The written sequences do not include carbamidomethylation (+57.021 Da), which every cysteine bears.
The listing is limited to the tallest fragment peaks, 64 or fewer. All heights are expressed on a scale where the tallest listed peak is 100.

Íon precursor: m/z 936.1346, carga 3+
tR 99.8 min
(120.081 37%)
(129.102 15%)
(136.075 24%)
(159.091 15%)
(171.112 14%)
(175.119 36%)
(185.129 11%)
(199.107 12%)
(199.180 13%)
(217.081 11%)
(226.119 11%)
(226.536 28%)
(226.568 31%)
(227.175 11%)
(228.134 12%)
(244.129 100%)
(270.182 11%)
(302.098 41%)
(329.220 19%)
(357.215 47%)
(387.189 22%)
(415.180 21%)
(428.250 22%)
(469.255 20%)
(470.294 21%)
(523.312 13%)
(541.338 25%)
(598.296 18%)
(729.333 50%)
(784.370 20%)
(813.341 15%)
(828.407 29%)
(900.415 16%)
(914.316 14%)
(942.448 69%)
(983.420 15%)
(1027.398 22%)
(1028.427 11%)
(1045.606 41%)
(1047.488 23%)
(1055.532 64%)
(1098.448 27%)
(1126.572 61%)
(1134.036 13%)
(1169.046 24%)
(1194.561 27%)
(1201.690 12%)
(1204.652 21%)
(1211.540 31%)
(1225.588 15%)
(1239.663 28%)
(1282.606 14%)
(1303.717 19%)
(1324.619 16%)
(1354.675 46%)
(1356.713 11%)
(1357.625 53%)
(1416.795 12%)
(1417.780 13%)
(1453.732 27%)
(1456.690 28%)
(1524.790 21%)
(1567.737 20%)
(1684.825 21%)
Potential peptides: {"SGVILAIDDTHCAVDIALNVMEFFR": "almost certain, 99%"}
Modifications: only the fixed ones; Elemental formula: C124H196N32O38S2; Monoisotopic mass: 2805.3830 Da; Precursor mass error: -0.4 ppm; Share of listed intensity explained: 59%; Cleavages seen: 17 of 24; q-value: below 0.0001; Species: Fervidobacterium pennivorans; Observed mass: 2805.382 Da
Labelled peaks:
120.081 imm. F
171.112 internal AV
175.119 y1
185.129 internal LA
199.180 internal IL-CO
217.081 internal DT
226.119 b3-H2O
227.175 internal IL
228.134 internal LN
244.129 b3
270.182 internal GVI
329.220 a4
357.215 b4
415.180 internal AIDD
469.255 y3
470.294 b5
541.338 b6
598.296 y4
729.333 y5
784.370 b15++
828.407 y6
942.448 y7
1055.532 y8
1126.572 y9
1169.046 y20++
1225.588 y21++
1239.663 y10
1282.606 b12
1354.675 y11
1453.732 y12
1524.790 y13
1567.737 b15
1684.825 y14

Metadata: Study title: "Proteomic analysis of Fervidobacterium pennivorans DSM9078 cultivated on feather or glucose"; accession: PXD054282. Source organism: Fervidobacterium pennivorans DSM 9078. For digestion, trypsin was used. Acquisition instrument: Orbitrap Exploris 480.